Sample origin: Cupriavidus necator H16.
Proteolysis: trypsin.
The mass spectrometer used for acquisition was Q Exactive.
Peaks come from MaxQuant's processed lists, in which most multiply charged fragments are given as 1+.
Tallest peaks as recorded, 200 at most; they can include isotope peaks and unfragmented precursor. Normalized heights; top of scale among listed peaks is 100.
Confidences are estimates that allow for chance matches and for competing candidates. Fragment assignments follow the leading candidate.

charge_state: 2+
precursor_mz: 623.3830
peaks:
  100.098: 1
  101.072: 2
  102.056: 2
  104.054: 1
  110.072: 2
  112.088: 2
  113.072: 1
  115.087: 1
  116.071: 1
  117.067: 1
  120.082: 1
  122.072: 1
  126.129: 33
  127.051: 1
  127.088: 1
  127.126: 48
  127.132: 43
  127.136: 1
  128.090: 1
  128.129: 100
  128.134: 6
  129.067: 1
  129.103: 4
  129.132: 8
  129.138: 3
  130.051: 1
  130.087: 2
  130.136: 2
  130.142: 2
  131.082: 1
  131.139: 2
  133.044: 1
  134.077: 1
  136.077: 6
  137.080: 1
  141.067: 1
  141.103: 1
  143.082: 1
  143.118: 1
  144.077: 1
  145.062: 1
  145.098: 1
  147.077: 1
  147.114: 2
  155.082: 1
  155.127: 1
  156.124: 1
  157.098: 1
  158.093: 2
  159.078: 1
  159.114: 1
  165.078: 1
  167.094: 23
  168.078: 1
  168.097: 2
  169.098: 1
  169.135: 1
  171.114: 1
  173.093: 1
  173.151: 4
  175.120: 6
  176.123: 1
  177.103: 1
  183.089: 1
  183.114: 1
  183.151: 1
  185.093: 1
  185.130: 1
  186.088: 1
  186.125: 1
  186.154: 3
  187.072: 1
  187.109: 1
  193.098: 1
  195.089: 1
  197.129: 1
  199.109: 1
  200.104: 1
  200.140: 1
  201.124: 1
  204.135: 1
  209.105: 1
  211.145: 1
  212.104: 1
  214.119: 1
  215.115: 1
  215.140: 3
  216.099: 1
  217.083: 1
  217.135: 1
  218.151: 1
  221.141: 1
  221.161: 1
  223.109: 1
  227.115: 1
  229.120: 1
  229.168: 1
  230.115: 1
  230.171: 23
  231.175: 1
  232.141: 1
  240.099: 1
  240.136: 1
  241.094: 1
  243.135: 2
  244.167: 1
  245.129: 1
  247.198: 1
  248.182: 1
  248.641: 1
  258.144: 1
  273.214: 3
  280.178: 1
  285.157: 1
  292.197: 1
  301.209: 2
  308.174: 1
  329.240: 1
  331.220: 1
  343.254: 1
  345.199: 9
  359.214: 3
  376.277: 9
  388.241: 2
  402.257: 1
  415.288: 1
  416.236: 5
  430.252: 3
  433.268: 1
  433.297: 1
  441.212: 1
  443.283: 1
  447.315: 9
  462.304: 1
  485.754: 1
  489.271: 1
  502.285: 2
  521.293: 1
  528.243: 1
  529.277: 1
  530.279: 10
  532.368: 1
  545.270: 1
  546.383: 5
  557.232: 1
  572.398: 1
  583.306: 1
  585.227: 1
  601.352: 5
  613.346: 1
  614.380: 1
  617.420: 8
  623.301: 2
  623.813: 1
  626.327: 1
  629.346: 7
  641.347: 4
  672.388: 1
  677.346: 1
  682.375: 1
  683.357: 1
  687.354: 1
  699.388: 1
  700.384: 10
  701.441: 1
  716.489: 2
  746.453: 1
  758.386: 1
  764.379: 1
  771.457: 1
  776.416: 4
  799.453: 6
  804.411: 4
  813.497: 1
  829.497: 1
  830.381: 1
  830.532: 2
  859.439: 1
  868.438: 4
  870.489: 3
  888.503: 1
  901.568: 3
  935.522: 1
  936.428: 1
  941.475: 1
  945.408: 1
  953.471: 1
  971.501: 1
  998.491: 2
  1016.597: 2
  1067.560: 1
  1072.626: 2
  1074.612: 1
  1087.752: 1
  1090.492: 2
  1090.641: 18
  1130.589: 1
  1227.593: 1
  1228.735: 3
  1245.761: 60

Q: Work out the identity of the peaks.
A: 376.277 y1, 447.315 y2, 546.383 y3, 617.420 y4, 716.489 y5, 830.532 y6, 901.568 y7, 345.199 b1, 416.236 b2, 530.279 b3, 629.346 b4, 700.384 b5, 799.453 b6, 870.489 b7, 682.375 b5-H2O, 683.357 b5-NH3, 388.241 a2, 502.285 a3, 601.352 a4, 672.388 a5, 771.457 a6, 614.380 parent-H2O²⁺, 1245.761 parent, 285.157 int ANV, 230.171 tag ion, 126.129 reporter, 127.126 reporter, 127.132 reporter, 127.136 reporter, 128.129 reporter, 128.134 reporter, 129.132 reporter, 129.138 reporter, 130.136 reporter, 130.142 reporter, 131.139 reporter, 231.175 tag ion M+1

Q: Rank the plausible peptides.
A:
#1 (tmt)-DANVAVAK(tmt) (99%)

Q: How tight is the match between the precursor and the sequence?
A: With a calculated m/z of 623.3820, the error comes to +1.6 ppm.

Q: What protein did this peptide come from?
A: Ysc84 actin-binding domain-containing protein (H16_A0495, Q0KEC6), residues 145 to 152.